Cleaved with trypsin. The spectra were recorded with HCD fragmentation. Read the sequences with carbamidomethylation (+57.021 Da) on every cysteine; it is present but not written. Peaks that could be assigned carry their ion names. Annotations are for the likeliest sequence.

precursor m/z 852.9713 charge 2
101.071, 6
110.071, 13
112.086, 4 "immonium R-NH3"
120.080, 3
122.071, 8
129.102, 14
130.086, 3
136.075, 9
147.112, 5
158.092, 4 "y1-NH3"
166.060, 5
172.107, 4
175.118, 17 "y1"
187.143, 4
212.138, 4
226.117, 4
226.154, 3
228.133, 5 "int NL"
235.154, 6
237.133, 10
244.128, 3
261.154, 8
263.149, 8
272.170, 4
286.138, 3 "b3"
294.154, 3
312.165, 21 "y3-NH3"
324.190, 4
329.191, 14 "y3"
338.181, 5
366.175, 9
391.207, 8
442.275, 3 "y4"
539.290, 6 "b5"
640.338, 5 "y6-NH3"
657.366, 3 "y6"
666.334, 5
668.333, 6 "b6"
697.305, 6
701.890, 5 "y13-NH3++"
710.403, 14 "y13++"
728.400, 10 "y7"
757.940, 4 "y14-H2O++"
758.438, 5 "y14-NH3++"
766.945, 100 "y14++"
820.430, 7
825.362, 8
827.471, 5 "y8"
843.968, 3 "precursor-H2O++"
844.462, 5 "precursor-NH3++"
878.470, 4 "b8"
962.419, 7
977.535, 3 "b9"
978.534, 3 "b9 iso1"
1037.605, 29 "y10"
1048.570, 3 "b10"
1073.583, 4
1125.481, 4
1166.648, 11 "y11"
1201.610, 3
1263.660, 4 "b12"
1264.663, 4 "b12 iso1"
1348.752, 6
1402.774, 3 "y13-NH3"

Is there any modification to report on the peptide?
Nope.

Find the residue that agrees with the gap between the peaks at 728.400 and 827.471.
The observed gap, 99.071, agrees with the residue mass of valine (V), 99.068.

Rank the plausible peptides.
GDLPREPLVATNLPGR (confidence 99%)

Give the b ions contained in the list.
b3, b5, b6, b8, b9, b10 and b12.